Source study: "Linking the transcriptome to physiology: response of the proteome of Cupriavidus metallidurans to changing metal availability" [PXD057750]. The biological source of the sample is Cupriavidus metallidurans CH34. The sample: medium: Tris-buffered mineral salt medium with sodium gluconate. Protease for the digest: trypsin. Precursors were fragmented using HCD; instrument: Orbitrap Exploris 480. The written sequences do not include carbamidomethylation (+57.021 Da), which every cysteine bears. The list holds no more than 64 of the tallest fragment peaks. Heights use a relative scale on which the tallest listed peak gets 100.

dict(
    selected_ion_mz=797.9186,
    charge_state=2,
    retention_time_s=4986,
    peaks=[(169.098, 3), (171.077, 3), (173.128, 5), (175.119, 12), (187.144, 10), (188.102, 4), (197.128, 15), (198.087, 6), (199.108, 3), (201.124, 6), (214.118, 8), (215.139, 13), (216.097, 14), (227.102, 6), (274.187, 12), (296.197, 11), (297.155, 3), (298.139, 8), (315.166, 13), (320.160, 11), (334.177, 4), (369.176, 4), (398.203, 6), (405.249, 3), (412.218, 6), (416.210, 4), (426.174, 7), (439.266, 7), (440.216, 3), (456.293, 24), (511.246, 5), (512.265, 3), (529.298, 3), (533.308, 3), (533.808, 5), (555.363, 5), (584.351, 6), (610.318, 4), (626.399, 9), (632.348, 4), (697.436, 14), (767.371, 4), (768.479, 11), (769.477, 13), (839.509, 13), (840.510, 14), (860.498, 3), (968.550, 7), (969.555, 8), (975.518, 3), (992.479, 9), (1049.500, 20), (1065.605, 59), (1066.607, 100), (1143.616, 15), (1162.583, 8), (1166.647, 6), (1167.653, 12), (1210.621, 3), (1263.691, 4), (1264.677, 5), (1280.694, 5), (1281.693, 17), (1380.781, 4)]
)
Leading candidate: VGYLLGPQGAYSDVR
Match probability: 90%
Not ruled out: none
Formula: C72H111N19O22 | Precursor mass error: +4.7 ppm | Matched intensity: 12% | Backbone bonds with an ion: 7 of 14 | Protein match: Quinone oxidoreductase, NADPH-dependent (qor, Q1LED6) | Residues: 173-187 | Taxon: Cupriavidus metallidurans | Residues the ladder does not order: V1-Y3, P7-Q8, G9-D13
Fragment matches: 175.119 y(1); 274.187 y(2); 320.160 b(3); 767.371 y(7); 992.479 y(9); 1049.500 y(10); 1162.583 y(11)
Probably mixed in: ITVNTPEAAAAVPAIR, charge 2, m/z 797.45; its peaks: 215.139 b(2); 456.293 y(4); 529.298 b(5); 555.363 y(5); 626.399 y(6); 697.436 y(7); 839.509 y(9); 968.550 y(10); 1065.605 y(11); 1166.647 y(12); 1280.694 y(13)